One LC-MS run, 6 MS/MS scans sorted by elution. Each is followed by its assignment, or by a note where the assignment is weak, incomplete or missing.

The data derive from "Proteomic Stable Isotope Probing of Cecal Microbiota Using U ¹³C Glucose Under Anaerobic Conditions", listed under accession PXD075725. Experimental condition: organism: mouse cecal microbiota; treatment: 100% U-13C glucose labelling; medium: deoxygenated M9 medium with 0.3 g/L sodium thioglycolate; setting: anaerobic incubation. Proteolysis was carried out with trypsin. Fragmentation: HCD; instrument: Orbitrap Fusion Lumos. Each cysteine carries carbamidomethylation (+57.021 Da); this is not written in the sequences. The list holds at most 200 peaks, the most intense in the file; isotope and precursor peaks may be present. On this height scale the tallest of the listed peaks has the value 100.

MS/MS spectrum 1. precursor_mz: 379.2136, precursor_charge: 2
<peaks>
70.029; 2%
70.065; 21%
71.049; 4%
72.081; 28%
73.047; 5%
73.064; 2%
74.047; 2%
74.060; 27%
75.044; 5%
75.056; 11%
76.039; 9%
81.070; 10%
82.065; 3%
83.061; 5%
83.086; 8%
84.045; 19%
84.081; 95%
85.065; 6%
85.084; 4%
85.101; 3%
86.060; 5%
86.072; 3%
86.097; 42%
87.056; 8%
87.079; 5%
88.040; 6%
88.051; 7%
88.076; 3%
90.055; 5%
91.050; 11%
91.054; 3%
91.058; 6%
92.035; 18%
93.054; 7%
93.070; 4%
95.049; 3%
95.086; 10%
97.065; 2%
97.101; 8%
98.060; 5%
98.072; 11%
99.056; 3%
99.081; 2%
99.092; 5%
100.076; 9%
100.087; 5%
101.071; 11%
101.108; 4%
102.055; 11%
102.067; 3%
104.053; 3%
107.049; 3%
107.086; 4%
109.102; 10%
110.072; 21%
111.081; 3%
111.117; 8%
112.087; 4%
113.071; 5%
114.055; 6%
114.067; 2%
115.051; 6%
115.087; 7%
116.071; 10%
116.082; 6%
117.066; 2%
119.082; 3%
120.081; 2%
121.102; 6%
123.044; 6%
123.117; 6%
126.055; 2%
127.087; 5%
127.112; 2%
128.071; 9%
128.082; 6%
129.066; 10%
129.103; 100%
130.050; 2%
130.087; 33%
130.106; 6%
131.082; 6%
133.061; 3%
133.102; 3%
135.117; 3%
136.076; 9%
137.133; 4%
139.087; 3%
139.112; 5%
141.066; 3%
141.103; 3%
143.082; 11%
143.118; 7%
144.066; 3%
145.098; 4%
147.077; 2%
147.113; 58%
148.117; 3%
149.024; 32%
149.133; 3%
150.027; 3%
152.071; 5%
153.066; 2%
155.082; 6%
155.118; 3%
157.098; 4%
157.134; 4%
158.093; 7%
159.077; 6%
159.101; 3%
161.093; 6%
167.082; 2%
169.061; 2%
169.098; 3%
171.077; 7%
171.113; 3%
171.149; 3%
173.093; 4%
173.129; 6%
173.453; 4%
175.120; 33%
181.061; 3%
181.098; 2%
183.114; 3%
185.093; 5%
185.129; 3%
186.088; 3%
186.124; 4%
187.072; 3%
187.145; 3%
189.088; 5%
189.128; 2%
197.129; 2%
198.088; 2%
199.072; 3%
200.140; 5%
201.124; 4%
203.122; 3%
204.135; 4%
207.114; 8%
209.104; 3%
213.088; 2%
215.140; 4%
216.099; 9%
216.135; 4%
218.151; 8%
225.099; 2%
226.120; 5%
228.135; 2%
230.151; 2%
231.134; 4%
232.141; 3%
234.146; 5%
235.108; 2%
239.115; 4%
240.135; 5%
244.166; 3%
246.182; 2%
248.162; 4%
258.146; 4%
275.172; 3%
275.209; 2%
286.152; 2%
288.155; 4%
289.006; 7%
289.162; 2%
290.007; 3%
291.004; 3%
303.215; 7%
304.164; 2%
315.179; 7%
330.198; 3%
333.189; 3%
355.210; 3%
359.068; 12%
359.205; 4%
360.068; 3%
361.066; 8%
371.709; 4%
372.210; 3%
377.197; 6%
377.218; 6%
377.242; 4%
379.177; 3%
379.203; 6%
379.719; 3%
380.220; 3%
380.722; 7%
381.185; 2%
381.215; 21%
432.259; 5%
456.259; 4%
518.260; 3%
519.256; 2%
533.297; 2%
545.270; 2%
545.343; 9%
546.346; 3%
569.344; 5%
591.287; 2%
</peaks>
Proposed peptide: no confident match

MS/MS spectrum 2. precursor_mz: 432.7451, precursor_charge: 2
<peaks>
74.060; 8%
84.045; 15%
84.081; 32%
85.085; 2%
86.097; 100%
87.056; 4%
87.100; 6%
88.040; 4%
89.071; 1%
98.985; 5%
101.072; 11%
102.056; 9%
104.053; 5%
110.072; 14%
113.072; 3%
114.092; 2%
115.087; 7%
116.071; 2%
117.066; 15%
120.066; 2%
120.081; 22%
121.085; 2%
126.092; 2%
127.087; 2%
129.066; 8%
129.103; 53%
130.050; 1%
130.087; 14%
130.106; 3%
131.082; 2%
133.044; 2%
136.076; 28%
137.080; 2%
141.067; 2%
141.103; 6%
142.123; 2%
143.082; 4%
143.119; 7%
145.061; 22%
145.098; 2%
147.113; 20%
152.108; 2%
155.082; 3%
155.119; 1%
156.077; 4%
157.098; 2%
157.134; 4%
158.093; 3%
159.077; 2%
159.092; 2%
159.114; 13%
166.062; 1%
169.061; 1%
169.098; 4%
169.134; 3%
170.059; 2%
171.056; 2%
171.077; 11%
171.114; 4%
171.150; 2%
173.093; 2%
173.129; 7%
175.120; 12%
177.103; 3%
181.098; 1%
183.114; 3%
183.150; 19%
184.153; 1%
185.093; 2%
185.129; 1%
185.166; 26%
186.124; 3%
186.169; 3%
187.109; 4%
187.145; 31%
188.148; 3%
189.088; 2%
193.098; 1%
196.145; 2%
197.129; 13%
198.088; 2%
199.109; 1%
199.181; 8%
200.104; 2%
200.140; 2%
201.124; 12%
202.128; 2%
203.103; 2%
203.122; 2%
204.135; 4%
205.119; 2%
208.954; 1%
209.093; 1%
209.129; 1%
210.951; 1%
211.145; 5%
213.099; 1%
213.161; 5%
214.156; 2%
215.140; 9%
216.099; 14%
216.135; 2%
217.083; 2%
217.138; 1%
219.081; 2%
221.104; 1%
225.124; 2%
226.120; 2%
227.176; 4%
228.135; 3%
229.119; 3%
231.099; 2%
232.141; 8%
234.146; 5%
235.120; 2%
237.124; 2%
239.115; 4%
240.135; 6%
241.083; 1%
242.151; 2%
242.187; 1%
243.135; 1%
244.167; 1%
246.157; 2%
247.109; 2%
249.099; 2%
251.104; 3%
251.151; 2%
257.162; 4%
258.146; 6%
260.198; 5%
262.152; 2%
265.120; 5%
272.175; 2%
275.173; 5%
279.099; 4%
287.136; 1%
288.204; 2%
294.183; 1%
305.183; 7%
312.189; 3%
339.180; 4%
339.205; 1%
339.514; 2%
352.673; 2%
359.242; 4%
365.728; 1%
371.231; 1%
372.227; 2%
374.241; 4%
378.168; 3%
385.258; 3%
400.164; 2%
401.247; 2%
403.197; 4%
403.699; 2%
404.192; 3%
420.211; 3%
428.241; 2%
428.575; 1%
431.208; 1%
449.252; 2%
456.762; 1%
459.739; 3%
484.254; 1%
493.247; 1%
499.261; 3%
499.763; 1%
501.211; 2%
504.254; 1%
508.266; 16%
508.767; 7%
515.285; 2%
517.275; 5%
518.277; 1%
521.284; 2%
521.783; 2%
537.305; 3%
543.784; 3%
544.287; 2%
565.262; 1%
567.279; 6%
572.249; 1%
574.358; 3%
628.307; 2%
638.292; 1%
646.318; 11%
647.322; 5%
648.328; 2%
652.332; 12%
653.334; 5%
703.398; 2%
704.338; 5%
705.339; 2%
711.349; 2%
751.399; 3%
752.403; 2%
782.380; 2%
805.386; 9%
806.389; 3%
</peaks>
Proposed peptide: LVDYVQK
Estimated probability: 0.95
Cleavages seen: 6 of 6
Stretches of unproven order: none
Annotation:
147.113	y1
275.173	y2
374.241	y3
537.305	y4
652.332	y5
751.399	y6
213.161	b2
129.103	y1-H2O
130.087	y1-NH3
257.162	y2-H2O
258.146	y2-NH3
185.166	a2
378.168	int(VDY)
84.045	immonium Q-NH3
84.081	immonium K-NH3
86.097	immonium L/I
88.040	immonium D
101.072	immonium Q
136.076	immonium Y
85.085	immonium K-NH3 M+1
87.100	immonium L/I M+1
130.106	y1-H2O M+1
137.080	immonium Y M+1
186.169	a2 M+1
653.334	y5 M+1
752.403	y6 M+1

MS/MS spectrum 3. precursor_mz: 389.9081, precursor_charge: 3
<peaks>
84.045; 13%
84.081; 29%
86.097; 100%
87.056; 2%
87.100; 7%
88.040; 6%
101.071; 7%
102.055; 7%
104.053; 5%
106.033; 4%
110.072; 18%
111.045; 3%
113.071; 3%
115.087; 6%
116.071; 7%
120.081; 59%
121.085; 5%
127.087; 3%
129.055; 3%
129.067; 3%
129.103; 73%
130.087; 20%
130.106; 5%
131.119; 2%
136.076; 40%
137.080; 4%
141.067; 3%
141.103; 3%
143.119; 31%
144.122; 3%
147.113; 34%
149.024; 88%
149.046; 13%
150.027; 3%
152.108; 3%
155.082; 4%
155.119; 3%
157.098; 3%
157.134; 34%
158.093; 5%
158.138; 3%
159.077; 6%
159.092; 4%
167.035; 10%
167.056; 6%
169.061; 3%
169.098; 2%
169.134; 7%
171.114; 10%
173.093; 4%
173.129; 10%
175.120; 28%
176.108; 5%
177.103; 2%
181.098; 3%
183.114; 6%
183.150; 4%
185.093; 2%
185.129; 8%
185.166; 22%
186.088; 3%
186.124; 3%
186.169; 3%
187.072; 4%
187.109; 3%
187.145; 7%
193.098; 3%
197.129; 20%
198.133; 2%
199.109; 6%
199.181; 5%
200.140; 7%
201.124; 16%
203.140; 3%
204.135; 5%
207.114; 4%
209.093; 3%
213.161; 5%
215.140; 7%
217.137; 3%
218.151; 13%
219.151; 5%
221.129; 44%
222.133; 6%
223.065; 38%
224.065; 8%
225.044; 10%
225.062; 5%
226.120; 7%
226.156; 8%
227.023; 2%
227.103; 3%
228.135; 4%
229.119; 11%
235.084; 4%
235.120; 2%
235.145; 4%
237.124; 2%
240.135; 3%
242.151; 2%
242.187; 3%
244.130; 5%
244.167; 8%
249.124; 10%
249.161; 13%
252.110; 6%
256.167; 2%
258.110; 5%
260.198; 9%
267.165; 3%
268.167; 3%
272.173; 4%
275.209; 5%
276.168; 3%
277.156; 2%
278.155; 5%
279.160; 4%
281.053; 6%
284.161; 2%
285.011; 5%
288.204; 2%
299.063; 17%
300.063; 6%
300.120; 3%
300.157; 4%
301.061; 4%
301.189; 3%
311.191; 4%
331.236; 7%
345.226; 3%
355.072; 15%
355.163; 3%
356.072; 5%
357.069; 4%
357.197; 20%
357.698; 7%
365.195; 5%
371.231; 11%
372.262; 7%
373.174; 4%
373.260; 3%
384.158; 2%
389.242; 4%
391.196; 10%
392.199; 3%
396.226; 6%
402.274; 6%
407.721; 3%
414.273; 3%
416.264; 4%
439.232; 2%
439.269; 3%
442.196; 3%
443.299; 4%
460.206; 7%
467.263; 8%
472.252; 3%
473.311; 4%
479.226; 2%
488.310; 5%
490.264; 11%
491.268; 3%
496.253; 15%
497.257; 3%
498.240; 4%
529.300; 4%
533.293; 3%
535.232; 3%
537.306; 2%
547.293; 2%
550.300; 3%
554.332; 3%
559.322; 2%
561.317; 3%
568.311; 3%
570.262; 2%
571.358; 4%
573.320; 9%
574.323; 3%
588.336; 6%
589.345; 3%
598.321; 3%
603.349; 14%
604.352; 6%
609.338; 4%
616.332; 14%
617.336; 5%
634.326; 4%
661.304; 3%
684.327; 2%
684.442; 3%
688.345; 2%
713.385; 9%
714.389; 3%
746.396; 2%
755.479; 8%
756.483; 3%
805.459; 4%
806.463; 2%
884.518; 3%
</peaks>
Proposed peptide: AIVEAIQAPKK
Estimated probability: 0.75
Annotation:
147.113	y1
275.209	y2
372.262	y3
443.299	y4
571.358	y5
684.442	y6
755.479	y7
884.518	y8
185.129	b2
129.103	y1-H2O
130.087	y1-NH3
554.332	y5-NH3
157.134	a2
84.045	immonium E-H2O
84.081	immonium K-NH3
86.097	immonium L/I
101.071	immonium Q
102.055	immonium E
87.100	immonium L/I M+1
130.106	y1-H2O M+1
158.138	a2 M+1
756.483	y7 M+1

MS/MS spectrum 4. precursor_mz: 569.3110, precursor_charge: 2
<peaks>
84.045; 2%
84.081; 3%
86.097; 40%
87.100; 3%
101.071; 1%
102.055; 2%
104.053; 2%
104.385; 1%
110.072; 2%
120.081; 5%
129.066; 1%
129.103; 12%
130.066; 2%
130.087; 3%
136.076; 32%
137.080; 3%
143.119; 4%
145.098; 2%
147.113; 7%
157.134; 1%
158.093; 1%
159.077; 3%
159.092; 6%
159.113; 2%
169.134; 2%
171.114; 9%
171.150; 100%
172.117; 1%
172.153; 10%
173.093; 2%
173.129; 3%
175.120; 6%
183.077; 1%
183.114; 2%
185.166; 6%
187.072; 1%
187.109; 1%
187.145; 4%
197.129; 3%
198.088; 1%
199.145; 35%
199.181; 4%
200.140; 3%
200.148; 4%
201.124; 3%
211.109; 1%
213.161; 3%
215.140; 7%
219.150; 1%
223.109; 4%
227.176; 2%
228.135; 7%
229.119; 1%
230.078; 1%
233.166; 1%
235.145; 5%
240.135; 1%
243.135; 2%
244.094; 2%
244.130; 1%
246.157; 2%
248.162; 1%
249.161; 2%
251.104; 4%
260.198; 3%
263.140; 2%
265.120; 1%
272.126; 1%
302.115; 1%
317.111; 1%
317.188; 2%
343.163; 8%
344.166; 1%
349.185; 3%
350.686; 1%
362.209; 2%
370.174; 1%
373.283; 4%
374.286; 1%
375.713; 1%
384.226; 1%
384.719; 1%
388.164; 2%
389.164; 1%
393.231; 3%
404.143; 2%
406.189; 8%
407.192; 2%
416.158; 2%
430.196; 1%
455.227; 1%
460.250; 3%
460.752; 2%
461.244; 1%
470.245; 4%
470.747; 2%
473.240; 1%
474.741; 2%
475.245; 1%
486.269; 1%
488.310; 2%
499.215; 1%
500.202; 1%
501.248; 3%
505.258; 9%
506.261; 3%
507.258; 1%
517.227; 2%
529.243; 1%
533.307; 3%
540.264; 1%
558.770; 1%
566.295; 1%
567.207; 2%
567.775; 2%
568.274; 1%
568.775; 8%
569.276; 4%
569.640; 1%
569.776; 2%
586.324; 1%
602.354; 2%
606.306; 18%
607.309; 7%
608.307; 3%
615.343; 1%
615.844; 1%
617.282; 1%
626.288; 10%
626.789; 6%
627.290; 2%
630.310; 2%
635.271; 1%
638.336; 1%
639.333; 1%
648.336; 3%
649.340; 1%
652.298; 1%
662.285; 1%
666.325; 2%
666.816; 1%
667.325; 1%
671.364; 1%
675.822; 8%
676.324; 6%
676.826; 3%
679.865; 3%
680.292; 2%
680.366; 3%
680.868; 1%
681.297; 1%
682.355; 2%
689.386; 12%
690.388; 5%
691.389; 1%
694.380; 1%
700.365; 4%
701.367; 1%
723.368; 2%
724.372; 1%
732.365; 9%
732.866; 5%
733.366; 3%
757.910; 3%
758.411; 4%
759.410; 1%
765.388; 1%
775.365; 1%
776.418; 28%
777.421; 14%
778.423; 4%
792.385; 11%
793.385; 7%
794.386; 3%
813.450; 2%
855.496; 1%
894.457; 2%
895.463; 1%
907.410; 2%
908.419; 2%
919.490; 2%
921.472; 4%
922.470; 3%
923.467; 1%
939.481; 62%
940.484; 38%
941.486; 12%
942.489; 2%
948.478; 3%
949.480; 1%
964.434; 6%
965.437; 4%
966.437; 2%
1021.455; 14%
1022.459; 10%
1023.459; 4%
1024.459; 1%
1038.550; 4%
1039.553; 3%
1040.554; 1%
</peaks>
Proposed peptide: no reliable match

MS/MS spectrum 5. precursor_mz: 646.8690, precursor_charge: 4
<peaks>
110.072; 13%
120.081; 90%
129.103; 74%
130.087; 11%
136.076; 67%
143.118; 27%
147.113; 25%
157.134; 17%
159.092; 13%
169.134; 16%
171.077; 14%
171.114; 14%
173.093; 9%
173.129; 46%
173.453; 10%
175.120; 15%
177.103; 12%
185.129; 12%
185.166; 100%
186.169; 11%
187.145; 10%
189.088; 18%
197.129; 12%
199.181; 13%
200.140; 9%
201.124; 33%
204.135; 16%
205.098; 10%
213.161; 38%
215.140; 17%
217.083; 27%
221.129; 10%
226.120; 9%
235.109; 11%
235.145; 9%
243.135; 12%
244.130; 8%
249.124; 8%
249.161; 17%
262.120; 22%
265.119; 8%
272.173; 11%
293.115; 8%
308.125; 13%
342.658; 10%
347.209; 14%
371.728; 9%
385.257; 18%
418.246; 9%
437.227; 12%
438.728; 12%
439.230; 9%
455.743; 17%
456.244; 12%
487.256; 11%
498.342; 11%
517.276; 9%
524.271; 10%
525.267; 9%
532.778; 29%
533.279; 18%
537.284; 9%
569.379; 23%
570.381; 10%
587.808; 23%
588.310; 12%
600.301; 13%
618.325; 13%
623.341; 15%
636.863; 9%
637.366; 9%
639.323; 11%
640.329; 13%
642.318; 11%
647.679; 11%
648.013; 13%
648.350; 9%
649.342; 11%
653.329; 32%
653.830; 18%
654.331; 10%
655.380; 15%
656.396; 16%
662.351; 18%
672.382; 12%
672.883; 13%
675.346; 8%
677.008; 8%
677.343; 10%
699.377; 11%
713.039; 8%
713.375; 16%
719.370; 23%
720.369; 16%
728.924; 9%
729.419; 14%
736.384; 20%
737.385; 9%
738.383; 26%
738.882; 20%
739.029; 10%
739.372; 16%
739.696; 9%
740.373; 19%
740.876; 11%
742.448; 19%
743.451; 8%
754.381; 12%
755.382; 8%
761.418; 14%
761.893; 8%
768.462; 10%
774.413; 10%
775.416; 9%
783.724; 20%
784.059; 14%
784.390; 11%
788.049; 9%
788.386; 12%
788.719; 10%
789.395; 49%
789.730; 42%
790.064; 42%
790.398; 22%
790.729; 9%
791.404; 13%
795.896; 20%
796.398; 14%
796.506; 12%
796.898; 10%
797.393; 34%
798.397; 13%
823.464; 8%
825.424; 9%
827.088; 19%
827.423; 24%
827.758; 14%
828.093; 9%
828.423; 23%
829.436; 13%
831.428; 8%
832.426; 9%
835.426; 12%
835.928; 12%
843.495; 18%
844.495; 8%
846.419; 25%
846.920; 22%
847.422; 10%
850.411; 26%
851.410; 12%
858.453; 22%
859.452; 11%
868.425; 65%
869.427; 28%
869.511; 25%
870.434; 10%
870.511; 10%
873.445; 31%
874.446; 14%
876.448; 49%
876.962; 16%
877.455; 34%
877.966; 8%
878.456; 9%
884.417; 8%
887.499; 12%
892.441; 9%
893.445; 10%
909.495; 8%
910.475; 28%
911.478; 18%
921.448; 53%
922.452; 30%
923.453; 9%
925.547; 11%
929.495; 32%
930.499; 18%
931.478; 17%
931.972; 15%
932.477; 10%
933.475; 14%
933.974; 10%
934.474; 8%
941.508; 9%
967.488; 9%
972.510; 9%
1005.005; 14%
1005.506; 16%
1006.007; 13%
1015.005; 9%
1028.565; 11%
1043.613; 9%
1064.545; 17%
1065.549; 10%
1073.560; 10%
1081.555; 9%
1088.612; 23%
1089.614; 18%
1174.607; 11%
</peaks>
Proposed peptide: VKVGDGVIATSTLASAATVTPALAKDK
Estimated probability: 0.60
Annotation:
147.113	y1
742.448	y7
371.728	y7++
843.495	y8
1043.613	y10
636.863	y13++
672.382	y14++
728.924	y15++
655.380	b7
768.462	b8
129.103	y1-H2O
130.087	y1-NH3
244.130	y2-H2O
637.366	b7-H2O
672.883	y14++ M+1
743.451	y7 M+1
844.495	y8 M+1
Looks chimeric with: NRNDSPILVAEDSPLLGK [z=3] - y2 204.135, y7 729.419, b7 797.393, y8 858.453, b8 910.475, y9 929.495, y10 1028.565

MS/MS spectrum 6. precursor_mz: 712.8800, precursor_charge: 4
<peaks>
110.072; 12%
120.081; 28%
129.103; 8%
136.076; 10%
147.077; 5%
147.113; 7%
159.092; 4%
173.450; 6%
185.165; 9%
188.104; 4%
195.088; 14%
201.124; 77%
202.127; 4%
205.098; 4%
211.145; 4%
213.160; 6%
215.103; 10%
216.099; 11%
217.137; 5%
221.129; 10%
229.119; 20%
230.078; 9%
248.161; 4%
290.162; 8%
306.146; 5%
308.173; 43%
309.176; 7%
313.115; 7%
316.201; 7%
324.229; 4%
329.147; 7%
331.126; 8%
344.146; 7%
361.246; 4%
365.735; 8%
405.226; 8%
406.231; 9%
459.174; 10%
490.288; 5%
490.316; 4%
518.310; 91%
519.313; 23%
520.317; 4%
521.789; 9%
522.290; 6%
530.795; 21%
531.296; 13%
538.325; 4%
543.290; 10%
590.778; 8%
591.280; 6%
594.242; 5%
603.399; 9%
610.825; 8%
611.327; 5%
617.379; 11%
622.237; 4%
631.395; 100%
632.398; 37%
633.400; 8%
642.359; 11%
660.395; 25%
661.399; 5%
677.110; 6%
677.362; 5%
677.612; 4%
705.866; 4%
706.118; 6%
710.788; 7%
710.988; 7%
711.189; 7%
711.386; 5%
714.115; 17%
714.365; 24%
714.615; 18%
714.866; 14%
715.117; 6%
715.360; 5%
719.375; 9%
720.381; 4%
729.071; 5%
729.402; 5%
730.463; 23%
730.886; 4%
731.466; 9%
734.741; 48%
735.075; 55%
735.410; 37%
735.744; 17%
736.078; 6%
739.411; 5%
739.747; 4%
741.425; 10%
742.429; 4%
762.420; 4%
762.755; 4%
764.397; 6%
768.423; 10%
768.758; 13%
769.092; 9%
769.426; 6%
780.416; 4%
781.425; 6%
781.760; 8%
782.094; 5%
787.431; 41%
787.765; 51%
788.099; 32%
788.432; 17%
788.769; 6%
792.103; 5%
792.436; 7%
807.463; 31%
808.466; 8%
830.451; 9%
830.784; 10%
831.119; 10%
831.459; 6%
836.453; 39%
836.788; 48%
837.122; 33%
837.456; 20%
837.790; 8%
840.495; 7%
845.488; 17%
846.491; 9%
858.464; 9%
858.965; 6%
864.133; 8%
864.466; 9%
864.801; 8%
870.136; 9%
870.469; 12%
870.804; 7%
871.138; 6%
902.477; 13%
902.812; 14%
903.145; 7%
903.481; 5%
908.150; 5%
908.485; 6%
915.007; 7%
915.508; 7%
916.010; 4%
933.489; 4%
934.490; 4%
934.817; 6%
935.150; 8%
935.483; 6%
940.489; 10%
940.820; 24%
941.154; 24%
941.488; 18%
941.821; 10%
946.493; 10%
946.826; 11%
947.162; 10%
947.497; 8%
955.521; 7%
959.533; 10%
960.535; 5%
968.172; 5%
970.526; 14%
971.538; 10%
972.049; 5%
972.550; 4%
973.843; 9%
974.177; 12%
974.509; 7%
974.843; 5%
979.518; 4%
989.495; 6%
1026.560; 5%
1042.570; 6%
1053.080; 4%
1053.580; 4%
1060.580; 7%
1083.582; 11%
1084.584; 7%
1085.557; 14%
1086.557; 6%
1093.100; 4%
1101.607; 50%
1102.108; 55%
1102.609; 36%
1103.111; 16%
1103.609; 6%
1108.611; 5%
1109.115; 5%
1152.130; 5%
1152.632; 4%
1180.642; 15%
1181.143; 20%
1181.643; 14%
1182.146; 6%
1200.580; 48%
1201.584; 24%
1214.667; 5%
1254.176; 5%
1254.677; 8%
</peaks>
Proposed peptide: not identified